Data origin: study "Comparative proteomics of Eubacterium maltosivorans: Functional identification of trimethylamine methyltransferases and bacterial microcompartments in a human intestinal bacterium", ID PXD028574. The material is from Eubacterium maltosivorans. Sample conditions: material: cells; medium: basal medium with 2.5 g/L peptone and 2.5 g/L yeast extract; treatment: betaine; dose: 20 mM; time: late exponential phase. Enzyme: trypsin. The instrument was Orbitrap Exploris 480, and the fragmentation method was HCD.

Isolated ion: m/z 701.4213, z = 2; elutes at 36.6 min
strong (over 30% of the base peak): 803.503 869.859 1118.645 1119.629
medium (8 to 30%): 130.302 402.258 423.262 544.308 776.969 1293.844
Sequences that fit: {"LGISEVPAVLYIK": "90%"}
Mods: none
Chemical formula: C67H112N14O18
Monoisotopic mass: 1400.8279 Da
Precursor error: +0.1 ppm
Cleavages seen: 3 of 12
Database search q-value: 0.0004
Protein match: FAD-binding protein (CPZ25_013410, A0A4P9CC13)
Position in protein: 373-385
Order taken from the database: L1-I3, S4-V6, P7-L10, Y11-K13
Marked peaks: y7(2+) at 402.258, y3 at 423.262, y7 at 803.503, y10 at 1118.645